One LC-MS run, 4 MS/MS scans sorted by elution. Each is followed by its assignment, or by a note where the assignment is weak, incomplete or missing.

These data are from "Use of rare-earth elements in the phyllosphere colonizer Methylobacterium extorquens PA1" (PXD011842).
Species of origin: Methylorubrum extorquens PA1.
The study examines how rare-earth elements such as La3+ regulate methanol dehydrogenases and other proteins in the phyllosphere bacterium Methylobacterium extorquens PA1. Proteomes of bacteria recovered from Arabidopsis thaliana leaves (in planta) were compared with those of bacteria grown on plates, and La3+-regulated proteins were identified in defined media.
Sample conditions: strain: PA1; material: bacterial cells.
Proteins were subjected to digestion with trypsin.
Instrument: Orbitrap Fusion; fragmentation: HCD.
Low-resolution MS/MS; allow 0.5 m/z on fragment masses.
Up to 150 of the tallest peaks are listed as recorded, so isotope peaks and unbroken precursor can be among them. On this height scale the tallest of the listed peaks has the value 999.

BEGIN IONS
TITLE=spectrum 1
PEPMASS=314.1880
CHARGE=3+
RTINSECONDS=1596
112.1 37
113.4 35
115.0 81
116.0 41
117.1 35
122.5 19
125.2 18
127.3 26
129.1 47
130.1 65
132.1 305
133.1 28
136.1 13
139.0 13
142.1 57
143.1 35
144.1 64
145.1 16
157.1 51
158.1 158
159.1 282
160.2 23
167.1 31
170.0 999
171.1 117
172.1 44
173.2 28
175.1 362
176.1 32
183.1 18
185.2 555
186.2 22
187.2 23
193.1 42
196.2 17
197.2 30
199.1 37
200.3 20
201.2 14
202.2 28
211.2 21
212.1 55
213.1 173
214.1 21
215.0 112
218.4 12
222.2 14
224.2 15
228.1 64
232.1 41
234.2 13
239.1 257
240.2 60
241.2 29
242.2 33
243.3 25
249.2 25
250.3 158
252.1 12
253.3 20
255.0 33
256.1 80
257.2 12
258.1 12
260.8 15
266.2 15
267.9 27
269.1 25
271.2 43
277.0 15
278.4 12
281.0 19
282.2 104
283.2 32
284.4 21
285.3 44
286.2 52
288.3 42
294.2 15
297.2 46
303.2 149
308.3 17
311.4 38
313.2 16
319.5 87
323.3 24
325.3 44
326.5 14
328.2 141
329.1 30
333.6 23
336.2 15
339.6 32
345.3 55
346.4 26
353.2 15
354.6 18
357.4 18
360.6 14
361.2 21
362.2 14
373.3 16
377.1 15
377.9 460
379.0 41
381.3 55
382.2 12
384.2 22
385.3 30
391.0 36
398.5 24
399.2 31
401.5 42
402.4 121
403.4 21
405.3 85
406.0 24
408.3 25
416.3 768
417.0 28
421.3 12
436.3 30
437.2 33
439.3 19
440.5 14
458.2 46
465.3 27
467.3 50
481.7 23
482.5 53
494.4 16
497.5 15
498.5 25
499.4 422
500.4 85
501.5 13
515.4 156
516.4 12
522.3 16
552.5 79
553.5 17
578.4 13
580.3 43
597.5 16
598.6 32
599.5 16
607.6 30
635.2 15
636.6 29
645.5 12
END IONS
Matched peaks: 175.1 y1 +R, 288.3 y2 +L, 345.3 y3 +G, 402.4 y4 +G, 499.4 y5 +P, 250.3 y5^2, 377.9 y7^2 +VR, 286.2 b2 +WV, 158.1 y1-17, 328.2 y6^2 or y3-17, 159.1 Imm-W, 403.4 y4+i, 500.4 y5+i
Peptide: WVRPGGLR
ID confidence: high, 99%
Neutral mass: 939.542 Da

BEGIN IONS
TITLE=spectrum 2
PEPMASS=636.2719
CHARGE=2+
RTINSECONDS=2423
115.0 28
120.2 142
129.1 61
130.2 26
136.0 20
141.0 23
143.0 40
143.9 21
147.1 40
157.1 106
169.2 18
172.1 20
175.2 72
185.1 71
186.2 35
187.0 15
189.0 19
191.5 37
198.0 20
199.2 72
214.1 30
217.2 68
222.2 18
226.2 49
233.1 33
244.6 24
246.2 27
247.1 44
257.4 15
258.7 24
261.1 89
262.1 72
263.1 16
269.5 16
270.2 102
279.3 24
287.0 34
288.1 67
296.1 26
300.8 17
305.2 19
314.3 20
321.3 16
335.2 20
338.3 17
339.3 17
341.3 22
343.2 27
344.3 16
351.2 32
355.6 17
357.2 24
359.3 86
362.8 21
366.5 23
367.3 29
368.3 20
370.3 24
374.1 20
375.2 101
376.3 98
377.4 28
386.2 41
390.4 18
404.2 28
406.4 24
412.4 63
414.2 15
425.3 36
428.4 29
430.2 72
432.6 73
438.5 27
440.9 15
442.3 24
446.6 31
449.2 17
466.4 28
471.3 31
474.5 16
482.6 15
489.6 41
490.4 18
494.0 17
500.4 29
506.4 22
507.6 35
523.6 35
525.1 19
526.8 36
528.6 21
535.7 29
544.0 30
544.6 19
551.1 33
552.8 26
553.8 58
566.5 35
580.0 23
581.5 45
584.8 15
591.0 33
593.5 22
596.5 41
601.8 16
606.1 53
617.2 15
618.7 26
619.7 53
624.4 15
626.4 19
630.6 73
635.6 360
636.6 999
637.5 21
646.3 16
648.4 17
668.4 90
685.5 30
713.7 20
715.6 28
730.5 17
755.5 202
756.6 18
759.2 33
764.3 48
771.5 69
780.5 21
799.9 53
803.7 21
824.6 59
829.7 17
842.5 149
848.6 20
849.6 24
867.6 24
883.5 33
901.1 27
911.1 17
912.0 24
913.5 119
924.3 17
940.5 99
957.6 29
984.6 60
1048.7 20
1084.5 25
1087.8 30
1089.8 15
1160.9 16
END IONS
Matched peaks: -
Peptide: no confident match
Neutral mass: 1270.529 Da

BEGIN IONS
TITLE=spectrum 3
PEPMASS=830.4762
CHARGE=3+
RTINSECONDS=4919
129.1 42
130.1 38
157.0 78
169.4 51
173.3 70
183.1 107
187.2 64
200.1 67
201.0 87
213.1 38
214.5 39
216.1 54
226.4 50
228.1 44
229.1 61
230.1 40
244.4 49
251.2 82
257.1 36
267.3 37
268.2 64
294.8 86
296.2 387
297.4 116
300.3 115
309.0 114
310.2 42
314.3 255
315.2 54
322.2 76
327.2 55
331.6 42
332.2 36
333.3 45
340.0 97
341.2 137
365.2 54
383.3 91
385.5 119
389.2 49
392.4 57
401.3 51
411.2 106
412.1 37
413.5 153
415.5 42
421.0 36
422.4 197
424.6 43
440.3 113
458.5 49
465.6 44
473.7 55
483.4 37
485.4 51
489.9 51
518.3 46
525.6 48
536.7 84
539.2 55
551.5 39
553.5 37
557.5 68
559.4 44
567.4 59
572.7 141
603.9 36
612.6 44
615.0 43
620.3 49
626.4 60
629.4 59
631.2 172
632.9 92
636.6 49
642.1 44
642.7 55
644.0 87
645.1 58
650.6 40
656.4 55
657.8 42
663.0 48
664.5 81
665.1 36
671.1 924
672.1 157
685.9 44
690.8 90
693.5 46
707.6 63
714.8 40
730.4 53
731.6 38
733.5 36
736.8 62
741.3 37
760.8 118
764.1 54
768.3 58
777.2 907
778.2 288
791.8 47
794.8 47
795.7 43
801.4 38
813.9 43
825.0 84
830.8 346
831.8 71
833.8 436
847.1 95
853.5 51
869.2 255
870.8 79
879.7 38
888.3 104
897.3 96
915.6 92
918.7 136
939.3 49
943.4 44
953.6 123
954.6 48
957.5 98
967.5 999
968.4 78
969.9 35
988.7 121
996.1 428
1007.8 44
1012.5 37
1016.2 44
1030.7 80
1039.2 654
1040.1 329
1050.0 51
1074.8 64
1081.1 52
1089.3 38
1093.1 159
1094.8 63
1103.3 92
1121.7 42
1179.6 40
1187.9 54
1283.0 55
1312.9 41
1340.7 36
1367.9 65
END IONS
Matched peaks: 333.3 y3 +SAR, 915.6 y8, 1340.7 y13, 671.1 y13^2, 777.2 y15^2 +PD, 833.8 y16^2 +I, 869.2 y17^2 +A, 918.7 y18^2 +V, 967.5 y19^2 +P, 1039.2 y21^2 +SG, 201.0 b2 +VT, 314.3 b3 +L, 557.5 b6 +VSG, 183.1 b2-18, 296.2 b3-18
Peptide: VTLVSGPVAIPDPAGVTVVRVESAR
ID confidence: fairly high, 90%
Neutral mass: 2488.407 Da

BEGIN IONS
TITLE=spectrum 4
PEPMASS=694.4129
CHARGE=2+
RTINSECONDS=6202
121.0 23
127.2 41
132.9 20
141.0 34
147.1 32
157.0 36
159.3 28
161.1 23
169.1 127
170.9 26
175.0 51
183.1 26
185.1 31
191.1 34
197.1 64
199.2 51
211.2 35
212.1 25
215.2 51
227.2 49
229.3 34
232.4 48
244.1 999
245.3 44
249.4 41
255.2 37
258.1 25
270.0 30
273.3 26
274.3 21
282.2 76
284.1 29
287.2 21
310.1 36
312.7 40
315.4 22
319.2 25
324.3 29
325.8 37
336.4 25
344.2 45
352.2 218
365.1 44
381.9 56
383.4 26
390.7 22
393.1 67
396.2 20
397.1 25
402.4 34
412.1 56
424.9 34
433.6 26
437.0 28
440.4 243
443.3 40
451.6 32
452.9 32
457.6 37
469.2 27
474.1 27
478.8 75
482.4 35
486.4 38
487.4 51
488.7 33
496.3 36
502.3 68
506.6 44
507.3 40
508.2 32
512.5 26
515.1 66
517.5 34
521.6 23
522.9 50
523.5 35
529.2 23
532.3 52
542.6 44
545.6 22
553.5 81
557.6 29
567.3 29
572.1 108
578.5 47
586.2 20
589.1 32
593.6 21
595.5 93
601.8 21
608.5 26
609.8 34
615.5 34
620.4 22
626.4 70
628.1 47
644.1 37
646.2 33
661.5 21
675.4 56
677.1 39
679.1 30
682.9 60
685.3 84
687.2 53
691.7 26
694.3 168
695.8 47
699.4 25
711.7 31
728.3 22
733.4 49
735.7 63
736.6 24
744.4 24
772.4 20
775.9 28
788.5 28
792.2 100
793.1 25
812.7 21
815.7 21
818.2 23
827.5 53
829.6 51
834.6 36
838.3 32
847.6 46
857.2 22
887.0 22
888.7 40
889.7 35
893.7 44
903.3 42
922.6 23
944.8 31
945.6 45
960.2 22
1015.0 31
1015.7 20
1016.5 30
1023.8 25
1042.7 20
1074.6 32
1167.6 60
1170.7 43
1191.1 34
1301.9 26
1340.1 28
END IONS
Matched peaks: -
Peptide: unknown
Neutral mass: 1386.811 Da